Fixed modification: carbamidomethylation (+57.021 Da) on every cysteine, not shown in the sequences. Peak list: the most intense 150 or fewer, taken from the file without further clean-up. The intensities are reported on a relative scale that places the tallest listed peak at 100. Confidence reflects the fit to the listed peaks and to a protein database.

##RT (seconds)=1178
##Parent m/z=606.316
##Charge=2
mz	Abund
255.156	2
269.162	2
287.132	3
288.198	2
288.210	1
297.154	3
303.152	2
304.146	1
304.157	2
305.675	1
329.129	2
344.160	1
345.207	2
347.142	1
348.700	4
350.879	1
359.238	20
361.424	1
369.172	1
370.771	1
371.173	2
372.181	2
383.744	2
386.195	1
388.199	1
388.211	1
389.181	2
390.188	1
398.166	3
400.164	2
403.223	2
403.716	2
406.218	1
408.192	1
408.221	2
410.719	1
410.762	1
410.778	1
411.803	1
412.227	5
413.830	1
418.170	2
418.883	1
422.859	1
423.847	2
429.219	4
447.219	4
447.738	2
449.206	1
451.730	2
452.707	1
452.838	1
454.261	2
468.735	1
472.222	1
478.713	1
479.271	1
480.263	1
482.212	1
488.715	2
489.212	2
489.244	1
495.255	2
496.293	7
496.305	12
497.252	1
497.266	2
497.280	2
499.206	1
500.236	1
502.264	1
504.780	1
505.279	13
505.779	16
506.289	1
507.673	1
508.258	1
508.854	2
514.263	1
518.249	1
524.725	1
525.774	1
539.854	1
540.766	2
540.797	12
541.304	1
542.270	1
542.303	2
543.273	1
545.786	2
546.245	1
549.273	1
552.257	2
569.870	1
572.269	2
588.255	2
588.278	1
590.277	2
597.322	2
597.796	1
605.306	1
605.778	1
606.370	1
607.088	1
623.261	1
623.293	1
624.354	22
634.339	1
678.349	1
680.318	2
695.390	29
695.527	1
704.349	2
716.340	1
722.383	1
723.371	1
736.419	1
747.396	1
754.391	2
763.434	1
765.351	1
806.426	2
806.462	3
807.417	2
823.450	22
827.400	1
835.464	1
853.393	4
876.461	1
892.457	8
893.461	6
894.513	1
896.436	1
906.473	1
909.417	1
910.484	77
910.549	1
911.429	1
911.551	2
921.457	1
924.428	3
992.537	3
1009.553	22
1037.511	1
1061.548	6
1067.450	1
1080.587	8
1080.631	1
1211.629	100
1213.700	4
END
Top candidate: MAVSQAQHALR
P(correct): 0.99
Modified residues: none
Calculated monoisotopic mass: 1210.6241 Da
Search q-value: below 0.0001
Organism: Caulobacter vibrioides
Observed mass: 1210.617 Da
Stretches of unproven order: none
Peak labels: precursor at 1211.629; y(8) at 910.484; y(6) at 695.390; y(9) at 1009.553; y(7) at 823.450; y(5) at 624.354; y(3) at 359.238; y(9)++ at 505.279; y(10)++ at 540.797; y(4) at 496.305; y(8)-H2O at 892.457; y(10) at 1080.587; y(8)-H2O isotope at 893.461; y(7)++ at 412.227; b(8) at 853.393; b(9) at 924.428; internal SQA at 287.132; y(9)-NH3 at 992.537; y(7)-NH3 at 806.426; b(4)-H2O at 371.173; y(2) at 288.198; b(4) at 389.181; y(7)-NH3++ at 403.716; y(10)++ isotope at 541.304; precursor-NH3++ at 597.796; b(7) at 716.340; b(10) at 1037.511; y(4)-NH3 at 479.271; a(9) at 896.436; b(6) at 588.278

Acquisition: Species: Caulobacter vibrioides NA1000. Experimental condition: strain: NA1000; medium: PYE. Digestion of the proteins employed trypsin. The instrument in this experiment was timsTOF Pro.